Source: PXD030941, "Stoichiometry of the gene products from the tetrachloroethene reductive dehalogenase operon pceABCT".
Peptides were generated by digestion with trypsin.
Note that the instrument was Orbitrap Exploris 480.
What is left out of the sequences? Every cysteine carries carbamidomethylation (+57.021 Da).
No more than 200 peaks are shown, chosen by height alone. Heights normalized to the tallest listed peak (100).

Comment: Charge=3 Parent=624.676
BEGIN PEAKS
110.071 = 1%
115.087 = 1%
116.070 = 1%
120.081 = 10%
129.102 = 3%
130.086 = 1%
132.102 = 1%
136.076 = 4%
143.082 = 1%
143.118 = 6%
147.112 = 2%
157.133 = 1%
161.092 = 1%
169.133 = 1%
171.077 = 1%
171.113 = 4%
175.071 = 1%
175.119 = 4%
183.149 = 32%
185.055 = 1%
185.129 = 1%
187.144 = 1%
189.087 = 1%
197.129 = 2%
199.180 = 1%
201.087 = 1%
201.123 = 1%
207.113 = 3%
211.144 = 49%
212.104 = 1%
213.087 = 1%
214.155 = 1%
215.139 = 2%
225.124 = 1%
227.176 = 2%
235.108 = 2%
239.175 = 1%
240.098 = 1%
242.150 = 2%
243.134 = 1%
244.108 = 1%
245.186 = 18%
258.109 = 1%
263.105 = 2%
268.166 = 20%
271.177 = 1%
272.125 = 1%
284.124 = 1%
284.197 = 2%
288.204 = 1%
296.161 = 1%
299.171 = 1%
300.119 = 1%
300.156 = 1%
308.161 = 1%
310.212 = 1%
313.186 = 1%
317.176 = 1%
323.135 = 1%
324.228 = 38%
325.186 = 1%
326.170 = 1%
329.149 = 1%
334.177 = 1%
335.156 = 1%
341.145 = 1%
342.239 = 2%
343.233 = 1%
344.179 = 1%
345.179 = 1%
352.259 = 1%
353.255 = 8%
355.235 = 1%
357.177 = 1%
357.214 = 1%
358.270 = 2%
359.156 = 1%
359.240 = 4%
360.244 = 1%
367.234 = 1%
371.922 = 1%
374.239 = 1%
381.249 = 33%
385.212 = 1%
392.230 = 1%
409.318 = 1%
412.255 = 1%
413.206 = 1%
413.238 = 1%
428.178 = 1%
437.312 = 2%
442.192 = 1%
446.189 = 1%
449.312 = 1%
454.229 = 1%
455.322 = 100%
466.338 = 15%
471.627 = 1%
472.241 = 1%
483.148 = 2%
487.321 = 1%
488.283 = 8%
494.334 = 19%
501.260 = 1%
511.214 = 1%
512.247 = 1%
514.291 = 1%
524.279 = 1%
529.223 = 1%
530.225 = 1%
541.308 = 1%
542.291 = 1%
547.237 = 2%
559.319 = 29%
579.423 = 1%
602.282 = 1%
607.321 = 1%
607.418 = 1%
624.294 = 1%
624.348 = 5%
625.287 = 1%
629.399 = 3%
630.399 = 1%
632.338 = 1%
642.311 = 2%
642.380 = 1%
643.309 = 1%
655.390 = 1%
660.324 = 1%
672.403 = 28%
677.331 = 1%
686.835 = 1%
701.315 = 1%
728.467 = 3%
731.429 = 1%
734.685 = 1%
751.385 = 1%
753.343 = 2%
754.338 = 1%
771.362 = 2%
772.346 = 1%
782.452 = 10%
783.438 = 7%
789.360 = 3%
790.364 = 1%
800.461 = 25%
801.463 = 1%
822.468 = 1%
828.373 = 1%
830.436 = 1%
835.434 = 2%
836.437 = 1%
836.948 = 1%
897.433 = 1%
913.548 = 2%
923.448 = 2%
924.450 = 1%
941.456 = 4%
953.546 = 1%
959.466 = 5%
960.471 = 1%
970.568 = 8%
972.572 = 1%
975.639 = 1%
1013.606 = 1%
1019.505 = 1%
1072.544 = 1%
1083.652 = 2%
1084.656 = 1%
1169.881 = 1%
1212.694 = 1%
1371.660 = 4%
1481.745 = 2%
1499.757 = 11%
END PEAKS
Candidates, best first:
  STEQTLELGIQIAEAIR, firm
Mods: none; Chemical formula: C80H138N22O29; Calculated mass: 1871.0000 Da; Share of listed intensity explained: 26%; Bond coverage: 14 of 16; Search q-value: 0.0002; Neutral mass: 1871.006 Da; Peptide ends: one end was not made by the enzyme; Residues the ladder does not order: S1-T2, E3-Q4
Interpreted peaks: 175.119 (y1), 288.204 (y2), 359.240 (y3), 488.283 (y4), 559.319 (y5), 672.403 (y6), 800.461 (y7), 913.548 (y8), 970.568 (y9), 1083.652 (y10), 1212.694 (y11), 189.087 (b2), 446.189 (b4), 547.237 (b5), 660.324 (b6), 789.360 (b7), 959.466 (b9), 1072.544 (b10), 271.177 (y2-NH3), 541.308 (y5-H2O), 542.291 (y5-NH3), 782.452 (y7-H2O), 783.438 (y7-NH3), 953.546 (y9-NH3), 171.077 (b2-H2O), 300.119 (b3-H2O), 428.178 (b4-H2O), 529.223 (b5-H2O), 642.311 (b6-H2O), 941.456 (b9-H2O), 161.092 (a2), 272.125 (int. AEA), 284.197 (int. LGI), 299.171 (int. GIQ), 300.156 (int. ELG), 313.186 (int. QIA), 326.170 (int. TLE-H2O), 341.145 (int. TEQ-H2O), 344.179 (int. TLE), 355.235 (int. IQI), 359.156 (int. TEQ), 412.255 (int. LGIQ), 413.238 (int. LELG), 472.241 (int. EQTL), 345.179 (int. TLE+i), 360.244 (y3+i), 530.225 (b5-H2O+i), 643.309 (b6-H2O+i), 790.364 (b7+i), 801.463 (y7+i), 960.471 (b9+i), 1084.656 (y10+i)